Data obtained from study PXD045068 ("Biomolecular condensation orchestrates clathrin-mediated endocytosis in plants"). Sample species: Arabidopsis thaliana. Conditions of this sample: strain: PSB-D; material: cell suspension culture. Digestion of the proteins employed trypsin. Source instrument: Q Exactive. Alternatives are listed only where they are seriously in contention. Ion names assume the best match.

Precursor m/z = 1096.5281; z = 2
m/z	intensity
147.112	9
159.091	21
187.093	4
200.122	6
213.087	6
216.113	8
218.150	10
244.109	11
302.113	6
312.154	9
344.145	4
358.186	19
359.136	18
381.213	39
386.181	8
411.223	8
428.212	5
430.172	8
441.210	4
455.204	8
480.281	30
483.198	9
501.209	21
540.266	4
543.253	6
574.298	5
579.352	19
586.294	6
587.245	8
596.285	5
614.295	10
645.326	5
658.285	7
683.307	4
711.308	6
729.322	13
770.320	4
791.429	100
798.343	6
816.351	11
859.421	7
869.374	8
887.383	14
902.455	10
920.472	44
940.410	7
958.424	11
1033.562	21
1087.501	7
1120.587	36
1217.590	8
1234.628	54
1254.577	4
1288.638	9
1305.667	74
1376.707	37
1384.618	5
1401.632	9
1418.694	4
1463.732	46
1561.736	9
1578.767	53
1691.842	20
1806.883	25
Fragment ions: 147.112 y1 +K; 218.150 y2 +A; 381.213 y3 +Y; 480.281 y4 +V; 579.352 y5 +V; 791.429 y7 +PD; 920.472 y8 +E; 1033.562 y9 +I; 1120.587 y10 +S; 1234.628 y11 +N; 1305.667 y12 +A; 1376.707 y13 +A; 1463.732 y14 +S; 1578.767 y15 +D; 1691.842 y16 +L; 1806.883 y17 +D; 386.181 b4; 501.209 b5 +D; 614.295 b6 +L; 729.322 b7 +D; 816.351 b8 +S; 887.383 b9 +A; 958.424 b10 +A; 1401.632 b14; 902.455 y8-H2O; 1288.638 y12-NH3; 1561.736 y15-NH3; 483.198 b5-H2O; 596.285 b6-H2O; 711.308 b7-H2O; 798.343 b8-H2O; 869.374 b9-H2O; 940.410 b10-H2O; 1254.577 b13-H2O; 358.186 a4; 586.294 a6; 213.087 int PD; 216.113 int GW-CO; 244.109 int GW; 302.113 int WD; 312.154 int PDV; 344.145 int DLD; 359.136 int GWD; 411.223 int PDVV; 430.172 int AGWD; 645.326 int PDVVYA; 159.091 imm. W
Peptide call: AAGWDLDSAANSIEPDVVYAK [0.99]
Mods: none
Formula: C97H146N24O34
Calculated monoisotopic mass: 2191.0433 Da
Precursor error: -0.8 ppm
Explained intensity: 90%
Neutral mass: 2191.042 Da
Order not fixed by the main ion series: A1-W4, P15-D16